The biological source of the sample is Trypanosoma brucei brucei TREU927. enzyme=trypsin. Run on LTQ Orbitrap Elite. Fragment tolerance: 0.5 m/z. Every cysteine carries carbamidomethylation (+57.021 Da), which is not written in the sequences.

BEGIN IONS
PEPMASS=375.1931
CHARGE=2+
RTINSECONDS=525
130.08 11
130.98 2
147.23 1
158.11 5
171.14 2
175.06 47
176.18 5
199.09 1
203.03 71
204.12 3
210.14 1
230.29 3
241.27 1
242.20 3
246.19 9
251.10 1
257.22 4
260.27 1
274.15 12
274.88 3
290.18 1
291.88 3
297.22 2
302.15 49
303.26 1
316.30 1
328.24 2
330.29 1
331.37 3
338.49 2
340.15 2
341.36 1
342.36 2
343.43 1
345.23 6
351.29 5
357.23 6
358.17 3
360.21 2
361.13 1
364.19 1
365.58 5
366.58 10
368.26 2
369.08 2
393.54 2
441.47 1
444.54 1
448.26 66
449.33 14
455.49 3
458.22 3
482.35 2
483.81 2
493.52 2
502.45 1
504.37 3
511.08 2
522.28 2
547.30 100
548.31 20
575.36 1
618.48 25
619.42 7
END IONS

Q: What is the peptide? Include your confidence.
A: MAVAMAR
Probability: 0.95
Other possibilities: none

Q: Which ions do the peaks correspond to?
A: y2 (246.19); y4 (448.26); y5 (547.30); y6 (618.48); b2 (203.03); b3 (302.15); b5 (504.37); y1-NH3 (158.11); a3 (274.15); a4 (345.23); a2 or y1 (175.06); y4 isotope (449.33); y5 isotope (548.31); y6 isotope (619.42)

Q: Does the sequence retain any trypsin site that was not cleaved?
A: No missed cleavages.

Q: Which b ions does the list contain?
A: b2, b3 and b5.

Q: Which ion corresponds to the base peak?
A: The ion observed at m/z 547.30 is y5. It represents the last 5 residues (VAMAR), charge 1+.